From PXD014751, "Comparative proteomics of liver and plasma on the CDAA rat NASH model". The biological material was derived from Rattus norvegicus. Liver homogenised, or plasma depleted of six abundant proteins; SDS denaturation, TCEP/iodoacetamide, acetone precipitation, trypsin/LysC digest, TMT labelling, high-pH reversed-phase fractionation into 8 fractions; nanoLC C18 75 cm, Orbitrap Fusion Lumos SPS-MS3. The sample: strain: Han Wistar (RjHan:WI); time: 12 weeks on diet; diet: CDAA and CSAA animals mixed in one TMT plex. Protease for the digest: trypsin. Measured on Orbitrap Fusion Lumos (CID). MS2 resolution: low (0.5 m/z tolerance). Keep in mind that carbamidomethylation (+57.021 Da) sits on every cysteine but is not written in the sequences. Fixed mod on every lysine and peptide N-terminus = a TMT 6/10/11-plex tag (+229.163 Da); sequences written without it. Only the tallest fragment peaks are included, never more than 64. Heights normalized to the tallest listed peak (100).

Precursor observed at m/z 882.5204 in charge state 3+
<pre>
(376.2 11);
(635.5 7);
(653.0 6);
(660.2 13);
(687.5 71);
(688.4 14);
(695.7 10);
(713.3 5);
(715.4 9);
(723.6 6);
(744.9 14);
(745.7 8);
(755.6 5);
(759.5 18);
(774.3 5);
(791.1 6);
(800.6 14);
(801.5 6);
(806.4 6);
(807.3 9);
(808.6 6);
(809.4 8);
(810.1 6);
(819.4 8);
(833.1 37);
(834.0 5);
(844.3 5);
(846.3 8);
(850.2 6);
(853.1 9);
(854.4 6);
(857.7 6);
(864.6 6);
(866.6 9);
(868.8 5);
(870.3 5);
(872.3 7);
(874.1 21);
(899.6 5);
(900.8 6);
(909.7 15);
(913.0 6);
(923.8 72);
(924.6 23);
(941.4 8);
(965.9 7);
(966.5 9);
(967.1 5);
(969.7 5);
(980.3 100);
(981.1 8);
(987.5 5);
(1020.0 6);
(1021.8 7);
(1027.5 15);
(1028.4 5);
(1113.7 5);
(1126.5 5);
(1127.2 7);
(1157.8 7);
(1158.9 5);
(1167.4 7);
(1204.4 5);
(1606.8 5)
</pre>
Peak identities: 980.3: b16 2+, 923.8: b15 2+, 687.5: y4, 874.1: b14 2+, 909.7: y14-H2O 2+, 744.9: b12 2+, 800.6: y5, 688.4: y4 iso1, 660.2: b10 2+, 376.2: y1, 695.7: b11 2+, 809.4: b13 2+, 1157.8: y8, 801.5: y5 iso1, 899.6: y6, 967.1: y15 2+, 1158.9: y8 iso1, 713.3: b5
Assignment: VLLASPELHEAVEEVLPTLK
Assignment confidence: almost certain, 99%
Alternative assignments: n/a
Mods: only the fixed ones
Theoretical neutral mass: 2644.5457 Da
Precursor error: -2.4 ppm
Share of listed intensity explained: 52%
Bond coverage: 9 of 19
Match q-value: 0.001
Protein match: Long-chain fatty acid transport protein 2 (Slc27a2, P97524)
Residues: 154-173
Species: Rattus norvegicus
Observed mass: 2644.539 Da